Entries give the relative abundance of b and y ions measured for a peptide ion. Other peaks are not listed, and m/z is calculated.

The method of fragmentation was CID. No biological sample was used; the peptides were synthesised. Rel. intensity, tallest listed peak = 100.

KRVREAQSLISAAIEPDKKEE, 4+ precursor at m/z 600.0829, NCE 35
180.80,1% b4³⁺
203.10,1% y3²⁺
223.81,1% b5³⁺
249.13,1% y6³⁺
267.15,2% y4²⁺
270.69,1% b4²⁺
277.10,1% y2
285.20,1% b2
292.14,1% y7³⁺
319.19,1% b8³⁺
335.21,1% b5²⁺
356.88,1% b9³⁺
373.19,16% y6²⁺
384.27,1% b3
394.58,1% b10³⁺
405.20,3% y3
406.21,1% y11³⁺
423.59,1% b11³⁺
434.76,1% b7²⁺
437.71,3% y7²⁺
447.27,3% b12³⁺
478.28,1% b8²⁺
481.60,1% y13³⁺
494.25,3% y8²⁺
508.64,1% b14³⁺
510.61,1% y14³⁺
529.77,2% y9²⁺
533.29,6% y4
534.82,6% b9²⁺
551.65,9% b15³⁺
553.29,2% y15³⁺
576.97,2% y16³⁺
591.36,20% b10²⁺
608.81,1% y11²⁺
619.99,1% y17³⁺
622.35,1% b17³⁺
634.88,2% b11²⁺
648.32,7% y5
665.04,2% b18³⁺
665.35,2% y12²⁺
669.42,1% b5
670.39,32% b12²⁺
705.04,6% y19³⁺
705.91,100% b13²⁺
707.74,10% b19³⁺
721.89,2% y13²⁺
740.45,3% b6
745.37,48% y6
750.76,25% b20³⁺
762.45,41% b14²⁺
765.41,1% y14²⁺
826.98,57% b15²⁺
829.44,2% y15²⁺
868.51,1% b7
874.42,5% y7
875.50,3% b16²⁺
929.48,1% y17²⁺
933.02,6% b17²⁺
955.54,1% b8
987.50,2% y8
997.06,2% b18²⁺
1007.53,1% y18²⁺
1058.54,1% y9
1068.63,1% b9
1339.78,1% b12

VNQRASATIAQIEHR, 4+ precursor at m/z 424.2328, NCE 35
156.59,2% y2²⁺
175.12,3% y1
185.44,3% y4³⁺
214.12,5% b2
221.11,1% y3²⁺
228.13,2% y5³⁺
249.64,2% b4²⁺
277.66,3% y4²⁺
285.16,2% b5²⁺
289.50,1% y7³⁺
312.18,5% y2
323.18,3% y8³⁺
328.68,3% b6²⁺
341.69,6% y5²⁺
342.18,2% b3
346.86,2% y9³⁺
364.20,2% b7²⁺
375.87,4% y10³⁺
377.20,10% y6²⁺
399.55,4% y11³⁺
433.75,6% y7²⁺
441.22,7% y3
451.58,3% y12³⁺
471.26,5% b9²⁺
484.27,13% y8²⁺
494.27,48% y13³⁺
498.28,5% b4
506.78,6% b10²⁺
519.79,10% y9²⁺
532.29,100% y14³⁺
554.30,9% y4
563.30,12% y10²⁺
569.32,2% b5
570.81,4% b11²⁺
598.82,3% y11²⁺
627.35,1% b12²⁺
656.35,1% b6
682.36,4% y5
727.38,1% b7
753.40,1% y6
760.40,1% b14²⁺
828.43,1% b8
941.52,1% b9
1012.55,1% b10

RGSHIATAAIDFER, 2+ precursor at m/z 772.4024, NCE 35
301.16,1% b3
304.16,3% y2
362.20,1% b7²⁺
397.72,3% b8²⁺
411.21,1% y7²⁺
433.24,5% b9²⁺
438.22,3% b4
451.23,71% y3
497.25,1% y9²⁺
547.29,7% b11²⁺
551.30,4% b5
553.80,1% y10²⁺
566.26,3% y4
620.83,1% b12²⁺
622.33,6% y11²⁺
622.34,6% b6
679.34,5% y5
685.35,8% b13²⁺
694.35,4% y13²⁺
723.39,8% b7
750.38,28% y6
794.43,3% b8
821.42,4% y7
865.46,5% b9
922.46,4% y8
978.55,9% b10
993.50,12% y9
1093.57,100% b11
1106.58,4% y10
1240.64,3% b12
1243.64,3% y11
1330.68,7% y12
1369.69,18% b13
1387.70,7% y13

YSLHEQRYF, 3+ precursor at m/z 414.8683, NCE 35
166.09,1% y1
243.13,1% y3²⁺
251.10,7% b2
251.13,7% b4²⁺
307.16,1% y4²⁺
315.65,1% b5²⁺
329.15,1% y2
364.19,1% b3
371.68,1% y5²⁺
379.68,1% b6²⁺
440.21,7% y6²⁺
457.73,2% b7²⁺
485.25,1% y3
496.75,34% y7²⁺
501.25,2% b4
539.26,2% b8²⁺
540.27,100% y8²⁺
613.31,3% y4
630.29,1% b5
742.35,3% y5
879.41,1% y6
914.45,1% b7

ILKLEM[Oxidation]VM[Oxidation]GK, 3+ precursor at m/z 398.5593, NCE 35
147.11,1% y1
176.09,1% y3²⁺
178.14,1% b3²⁺
204.13,1% y2
225.62,1% y4²⁺
227.18,6% b2
299.14,1% y5²⁺
299.20,1% b5²⁺
351.17,1% y3
355.27,1% b3
363.66,1% y6²⁺
372.72,1% b6²⁺
420.20,1% y7²⁺
422.25,1% b7²⁺
450.24,1% y4
468.35,1% b4
484.25,55% y8²⁺
524.28,1% b9²⁺
540.79,100% y9²⁺
597.27,2% y5
597.40,2% b5
726.32,1% y6
744.43,1% b6
839.40,2% y7
843.50,1% b7

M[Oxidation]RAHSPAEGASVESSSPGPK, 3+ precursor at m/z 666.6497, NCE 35
243.14,1% y5²⁺
244.17,1% y2
300.14,3% b5²⁺
301.19,3% y3
304.14,1% b2
330.17,1% y7²⁺
348.67,2% b6²⁺
375.18,2% b3
384.18,12% b7²⁺
398.24,17% y4
444.23,22% y9²⁺
448.71,33% b8²⁺
477.22,39% b9²⁺
485.27,21% y5
512.74,67% b10²⁺
523.26,2% y11²⁺
551.77,21% y12²⁺
556.25,52% b11²⁺
572.30,24% y6
599.27,24% b5
605.79,34% b12²⁺
616.29,4% y13²⁺
659.34,33% y7
670.31,2% b13²⁺
696.32,2% b6
700.34,21% y15²⁺
713.82,28% b14²⁺
743.85,8% y16²⁺
757.34,19% b15²⁺
767.36,6% b7
788.38,100% y8
800.85,17% b16²⁺
812.38,1% y17²⁺
849.38,2% b17²⁺
877.89,3% b18²⁺
887.45,34% y9
896.40,5% b8
926.42,1% b19²⁺
953.43,2% b9
974.48,45% y10
1024.46,6% b10
1045.52,6% y11
1102.54,14% y12
1111.49,1% b11
1210.56,1% b12
1231.58,3% y13
1302.62,1% y14
1339.61,1% b13
1399.67,1% y15

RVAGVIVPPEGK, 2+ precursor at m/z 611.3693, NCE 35
204.13,5% y2
256.18,1% b2
298.70,1% b6²⁺
327.21,1% b3
333.18,1% y3
348.23,1% b7²⁺
370.22,1% y7²⁺
384.24,1% b4
396.76,1% b8²⁺
430.23,4% y4
445.28,1% b9²⁺
483.30,2% b5
527.28,79% y5
533.32,1% y11²⁺
538.32,1% b11²⁺
596.39,10% b6
626.35,4% y6
695.46,100% b7
739.43,2% y7
792.51,4% b8
838.50,1% y8
889.56,1% b9
895.52,1% y9
966.56,1% y10
1018.60,20% b10
1065.63,1% y11
1075.63,3% b11

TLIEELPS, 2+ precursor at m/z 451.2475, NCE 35
203.10,75% y2
215.14,33% b2
316.19,34% y3
328.22,22% b3
445.23,16% y4
457.27,1% b4
574.27,26% y5
586.31,43% b5
687.36,23% y6
699.39,100% b6
796.45,5% b7
800.44,1% y7

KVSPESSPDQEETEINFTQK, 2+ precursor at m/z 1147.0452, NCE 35
376.22,14% y3
412.26,1% b4
523.29,15% y4
528.25,1% b10²⁺
541.30,16% b5
592.78,2% b11²⁺
619.80,3% y10²⁺
628.33,11% b6
637.33,44% y5
657.30,2% b12²⁺
715.36,31% b7
741.34,2% y12²⁺
750.41,39% y6
772.34,3% b14²⁺
789.87,5% y13²⁺
812.41,4% b8
828.88,4% b15²⁺
833.38,4% y14²⁺
876.90,5% y15²⁺
879.46,19% y7
885.91,6% b16²⁺
927.44,86% b9
941.42,3% y16²⁺
959.44,5% b17²⁺
980.50,41% y8
989.95,65% y17²⁺
1009.96,5% b18²⁺
1033.46,58% y18²⁺
1055.50,16% b10
1073.99,6% b19²⁺
1083.00,7% y19²⁺
1109.55,31% y9
1184.54,15% b11
1238.59,22% y10
1313.59,22% b12
1366.65,56% y11
1414.63,11% b13
1481.68,10% y12
1543.68,31% b14
1578.73,100% y13
1656.76,41% b15
1665.76,24% y14
1752.79,29% y15
1770.80,14% b16
1881.83,3% y16
1917.87,14% b17
1978.89,19% y17

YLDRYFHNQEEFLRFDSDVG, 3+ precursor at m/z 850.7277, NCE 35
277.15,1% b2
290.13,1% y3
356.18,1% b5²⁺
377.17,1% y4
392.18,1% b3
398.19,1% y7²⁺
492.19,1% y5
498.24,9% b7²⁺
528.26,1% y9²⁺
548.28,3% b4
555.26,11% b8²⁺
619.29,14% b9²⁺
639.26,3% y6
657.30,2% y11²⁺
683.81,22% b10²⁺
711.35,4% b5
721.33,2% y12²⁺
748.33,20% b11²⁺
795.36,15% y7
858.41,8% b6
878.41,7% b13²⁺
908.45,6% y8
920.42,2% y15²⁺
956.46,13% b14²⁺
995.47,11% b7
1029.99,2% b15²⁺
1055.52,9% y9
1080.00,3% y17²⁺
1087.51,19% b16²⁺
1109.52,3% b8
1131.02,3% b17²⁺
1137.51,5% y18²⁺
1184.56,8% y10
1188.54,100% b18²⁺
1237.57,1% b9
1238.07,1% b19²⁺
1313.60,7% y11
1366.62,1% b10
1441.66,2% y12
1495.66,1% b11
1555.70,2% y13
1755.81,1% b13

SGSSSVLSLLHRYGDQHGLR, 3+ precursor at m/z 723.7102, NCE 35
232.09,1% b3
288.20,2% y2
305.67,1% y5²⁺
319.12,2% b4
345.22,3% y3
406.16,2% b5
473.23,2% y8²⁺
482.28,2% y4
505.23,4% b6
534.79,1% b11²⁺
551.28,23% y9²⁺
610.34,32% y5
612.84,8% b12²⁺
618.31,9% b7
619.81,35% y10²⁺
676.35,31% y11²⁺
694.37,15% b13²⁺
705.34,16% b8
732.89,9% y12²⁺
776.41,68% y13²⁺
780.39,25% b15²⁺
782.39,11% y7
818.43,3% b9
832.95,100% y14²⁺
844.42,2% b16²⁺
882.49,45% y15²⁺
912.95,5% b17²⁺
931.51,4% b10
941.46,2% b18²⁺
945.45,10% y8
969.52,29% y17²⁺
998.01,5% b19²⁺
1013.03,15% y18²⁺
1041.55,5% y19²⁺
1068.57,5% b11
1101.55,1% y9
1224.67,1% b12
1238.61,1% y10
1351.70,1% y11
1387.73,1% b13
1444.75,1% b14
1559.78,1% b15
1664.90,1% y14
1763.97,1% y15